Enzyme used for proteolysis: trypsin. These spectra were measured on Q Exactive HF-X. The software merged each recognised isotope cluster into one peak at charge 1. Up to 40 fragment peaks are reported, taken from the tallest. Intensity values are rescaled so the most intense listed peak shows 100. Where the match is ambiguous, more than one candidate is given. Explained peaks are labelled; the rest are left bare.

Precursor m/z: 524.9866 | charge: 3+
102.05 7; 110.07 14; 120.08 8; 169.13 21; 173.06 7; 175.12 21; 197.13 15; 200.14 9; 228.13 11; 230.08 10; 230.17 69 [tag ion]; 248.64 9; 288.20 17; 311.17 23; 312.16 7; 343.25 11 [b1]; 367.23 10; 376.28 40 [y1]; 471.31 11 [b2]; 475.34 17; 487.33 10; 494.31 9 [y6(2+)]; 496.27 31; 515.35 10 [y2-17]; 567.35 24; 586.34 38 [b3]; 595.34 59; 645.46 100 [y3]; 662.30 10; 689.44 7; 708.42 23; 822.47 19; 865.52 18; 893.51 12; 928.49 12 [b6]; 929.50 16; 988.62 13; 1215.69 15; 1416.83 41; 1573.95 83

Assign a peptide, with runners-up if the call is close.
[+229.1629]-LQDLNDLRK[+229.1629] (highly likely)

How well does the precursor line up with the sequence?
theoretical_mz=524.9873; error=-1.3 ppm.

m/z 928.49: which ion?
m/z 928.49, ion b6, the first 6 residues (LQDLND), charge 1+.

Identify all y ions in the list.
y1, y3 and y6.